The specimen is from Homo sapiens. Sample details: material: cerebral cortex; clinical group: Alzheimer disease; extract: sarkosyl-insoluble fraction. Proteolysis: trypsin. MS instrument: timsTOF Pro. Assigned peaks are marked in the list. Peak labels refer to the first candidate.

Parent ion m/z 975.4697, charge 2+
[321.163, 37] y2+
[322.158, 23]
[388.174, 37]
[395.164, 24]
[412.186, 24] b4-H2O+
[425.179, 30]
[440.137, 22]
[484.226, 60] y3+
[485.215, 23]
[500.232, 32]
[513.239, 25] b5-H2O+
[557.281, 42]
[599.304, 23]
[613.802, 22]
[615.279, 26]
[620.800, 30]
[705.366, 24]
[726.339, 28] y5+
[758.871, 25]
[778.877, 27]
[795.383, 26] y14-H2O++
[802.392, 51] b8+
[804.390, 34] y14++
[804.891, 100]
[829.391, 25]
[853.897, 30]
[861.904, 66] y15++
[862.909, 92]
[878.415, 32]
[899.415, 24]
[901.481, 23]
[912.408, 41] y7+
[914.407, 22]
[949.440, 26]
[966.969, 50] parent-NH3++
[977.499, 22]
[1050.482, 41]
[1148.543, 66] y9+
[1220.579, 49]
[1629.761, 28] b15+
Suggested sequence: NLDSTTVAVHGEEIYC[Propionamide]K
Reliability: 90%
PTMs: propionamide on C16 | Formula: C83H132N22O30S | Calculated monoisotopic mass: 1948.9200 Da | Error: +2.5 ppm | Cleavages seen: 7 of 16 | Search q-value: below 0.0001 | Protein: Cysteine and glycine-rich protein 1 (CSRP1, P21291) | Species: Homo sapiens | Measured neutral mass: 1948.925 Da | Order taken from the database: N1-L2, S4-A8, V9-H10, G11-E12, E13-I14, C16-K17